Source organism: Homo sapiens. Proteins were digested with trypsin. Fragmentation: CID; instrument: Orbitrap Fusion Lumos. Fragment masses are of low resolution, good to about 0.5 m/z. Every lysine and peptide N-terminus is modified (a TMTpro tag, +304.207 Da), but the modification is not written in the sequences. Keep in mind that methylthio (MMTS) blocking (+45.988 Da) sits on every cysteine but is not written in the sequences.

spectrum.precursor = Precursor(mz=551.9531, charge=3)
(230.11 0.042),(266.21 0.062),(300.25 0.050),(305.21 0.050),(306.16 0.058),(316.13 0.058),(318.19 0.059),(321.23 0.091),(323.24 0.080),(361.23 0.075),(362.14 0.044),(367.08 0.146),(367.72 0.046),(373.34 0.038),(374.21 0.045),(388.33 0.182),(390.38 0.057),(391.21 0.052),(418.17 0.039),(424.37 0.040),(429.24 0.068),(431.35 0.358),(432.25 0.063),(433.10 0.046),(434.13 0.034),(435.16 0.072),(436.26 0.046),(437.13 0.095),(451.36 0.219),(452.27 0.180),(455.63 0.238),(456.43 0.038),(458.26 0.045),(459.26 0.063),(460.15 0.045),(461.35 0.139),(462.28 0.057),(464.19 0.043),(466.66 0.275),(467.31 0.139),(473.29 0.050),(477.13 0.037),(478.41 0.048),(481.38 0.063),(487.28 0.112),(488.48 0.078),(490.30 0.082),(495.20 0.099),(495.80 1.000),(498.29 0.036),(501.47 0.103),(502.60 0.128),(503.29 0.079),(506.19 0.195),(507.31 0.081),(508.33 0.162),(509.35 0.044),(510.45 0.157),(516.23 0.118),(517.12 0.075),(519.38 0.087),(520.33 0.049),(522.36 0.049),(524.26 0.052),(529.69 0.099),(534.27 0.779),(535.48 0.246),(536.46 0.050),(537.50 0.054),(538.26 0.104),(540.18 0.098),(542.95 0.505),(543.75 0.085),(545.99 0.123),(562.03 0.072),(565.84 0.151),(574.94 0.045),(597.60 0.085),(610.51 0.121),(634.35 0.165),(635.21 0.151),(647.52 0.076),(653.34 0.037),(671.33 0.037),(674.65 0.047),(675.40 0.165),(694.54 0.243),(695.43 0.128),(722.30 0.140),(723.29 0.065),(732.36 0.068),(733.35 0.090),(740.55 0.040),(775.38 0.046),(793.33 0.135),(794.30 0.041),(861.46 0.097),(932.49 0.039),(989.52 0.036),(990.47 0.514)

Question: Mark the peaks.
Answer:
- y(2), 306.16
- y(3), 435.16
- y(4), 506.19
- y(6), 722.30
- y(7), 793.33
- y(8)++, 461.35
- b(3), 634.35
- b(4), 733.35
- b(5), 861.46
- b(5)++, 431.35
- b(6), 932.49
- b(6)++, 466.66
- b(7)++, 510.45
- b(9)++, 610.51
- y(7)-H2O++, 388.33
- b(2)-H2O, 487.28
- b(8)-H2O++, 565.84
- precursor-H2O+++, 545.99
- y(4) iso1, 507.31
- y(6) iso1, 723.29
- y(7) iso1, 794.30

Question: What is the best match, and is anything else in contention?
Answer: LSEVQASEAEMR, 99%